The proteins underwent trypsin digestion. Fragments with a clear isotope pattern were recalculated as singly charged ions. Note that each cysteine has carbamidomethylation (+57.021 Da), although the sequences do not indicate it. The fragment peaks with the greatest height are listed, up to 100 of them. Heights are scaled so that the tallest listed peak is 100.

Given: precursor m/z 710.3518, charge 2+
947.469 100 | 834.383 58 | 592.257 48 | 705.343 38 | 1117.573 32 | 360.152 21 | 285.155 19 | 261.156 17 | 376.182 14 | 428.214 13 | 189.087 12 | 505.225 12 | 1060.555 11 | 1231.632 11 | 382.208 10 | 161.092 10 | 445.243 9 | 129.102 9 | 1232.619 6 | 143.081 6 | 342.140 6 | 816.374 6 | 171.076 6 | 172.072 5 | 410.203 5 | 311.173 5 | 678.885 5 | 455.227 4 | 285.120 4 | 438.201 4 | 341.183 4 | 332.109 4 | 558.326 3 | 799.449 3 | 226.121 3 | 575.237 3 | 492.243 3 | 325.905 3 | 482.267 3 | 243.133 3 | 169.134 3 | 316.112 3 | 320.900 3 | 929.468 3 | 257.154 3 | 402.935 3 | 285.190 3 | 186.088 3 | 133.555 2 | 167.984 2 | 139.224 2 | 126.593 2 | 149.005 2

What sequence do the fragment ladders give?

The precursor is at m/z 710.3518, its charge is 2+, and its neutral mass is 1418.689 Da.

From a start of water plus a proton (19.018), the y ions read from the C-terminal end:
y2 261.156: +242.138 = a mass that would fit E + L/I, or K + N
y3 376.182: +115.026 = D
y4 505.225: +129.043 = E
y5 592.257: +87.032 = S
y6 705.343: +113.086 = L/I
y7 834.383: +129.040 = E
y8 947.469: +113.086 = L/I
y9 1060.555: +113.086 = L/I
y10 1117.573: +57.018 = G
End of the y ladder to MH+: 302.12 = a gap, not read here

b series, read from the N-terminus, beginning at a proton (1.007):
b2 189.087: +188.080 = a mass that would fit G + M, or S + T
b4 360.152: +171.065 = a mass that would fit G + N

Across the two ladders, b 189.087 to the complement of y 1117.573: 114.04 = N

Combined: <188.080>NGLLELSED<242.138>. These steps give only the mass of each gap. L = Leu or Ile.

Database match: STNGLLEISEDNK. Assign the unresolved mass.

The gap of 188.080 is ST, calculated 188.080.
The gap of 242.138 is NK, calculated 242.138.
Whole peptide: calculated 1418.689 Da, measured 1418.689.

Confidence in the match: 99%
Ions assigned: y2 261.156; y3 376.182; y4 505.225; y5 592.257; y6 705.343; y7 834.383; y8 947.469; y9 1060.555; y10 1117.573; b2 189.087; b4 360.152; y1-18 129.102; y7-18 816.374; b2-18 171.076; b3-18 285.120; b4-18 342.140; b5-18 455.227; a2 161.092; internal-NG 172.072; internal-LE 243.133; internal-NGL 285.155; internal-SED 332.109